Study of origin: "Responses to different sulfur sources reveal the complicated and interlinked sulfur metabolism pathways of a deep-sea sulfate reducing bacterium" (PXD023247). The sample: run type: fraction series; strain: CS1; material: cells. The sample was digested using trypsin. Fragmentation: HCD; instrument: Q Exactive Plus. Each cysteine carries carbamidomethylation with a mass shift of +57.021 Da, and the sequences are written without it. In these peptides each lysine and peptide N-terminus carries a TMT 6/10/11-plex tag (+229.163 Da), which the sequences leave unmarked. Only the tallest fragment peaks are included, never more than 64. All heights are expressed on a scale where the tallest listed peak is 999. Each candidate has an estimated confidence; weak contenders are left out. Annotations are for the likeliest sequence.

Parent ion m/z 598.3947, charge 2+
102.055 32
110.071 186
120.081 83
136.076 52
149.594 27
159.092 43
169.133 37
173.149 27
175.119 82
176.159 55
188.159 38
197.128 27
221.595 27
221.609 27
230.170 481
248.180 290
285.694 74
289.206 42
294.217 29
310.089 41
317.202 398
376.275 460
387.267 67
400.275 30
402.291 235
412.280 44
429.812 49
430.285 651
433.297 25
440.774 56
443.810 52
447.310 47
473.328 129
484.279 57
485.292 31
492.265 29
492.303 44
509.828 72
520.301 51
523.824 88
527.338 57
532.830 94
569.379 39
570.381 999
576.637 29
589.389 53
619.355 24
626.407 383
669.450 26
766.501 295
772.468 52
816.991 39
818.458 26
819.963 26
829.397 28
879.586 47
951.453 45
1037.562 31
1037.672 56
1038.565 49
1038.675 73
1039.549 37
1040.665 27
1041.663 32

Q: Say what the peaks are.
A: 376.275 = y1 +K; 473.328 = y2 +P; 570.381 = y3 +P; 669.450 = y4 +V; 766.501 = y5 +P; 879.586 = y6 +L; 317.202 = b1 +S; 430.285 = b2 +L; 527.338 = b3 +P; 626.407 = b4 +V; 412.280 = b2-18; 289.206 = a1; 402.291 = a2; 589.389 = precursor-18^2; 169.133 = internal PV-28; 197.128 = internal PV; 230.170 = tag ion

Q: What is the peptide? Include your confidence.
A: SLPVPPK (prob. 0.99)

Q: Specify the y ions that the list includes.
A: y1, y2, y3, y4, y5 and y6.

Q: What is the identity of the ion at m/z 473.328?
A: m/z 473.328 is identified as y2, representing the last 2 residues (PK), charge 1+.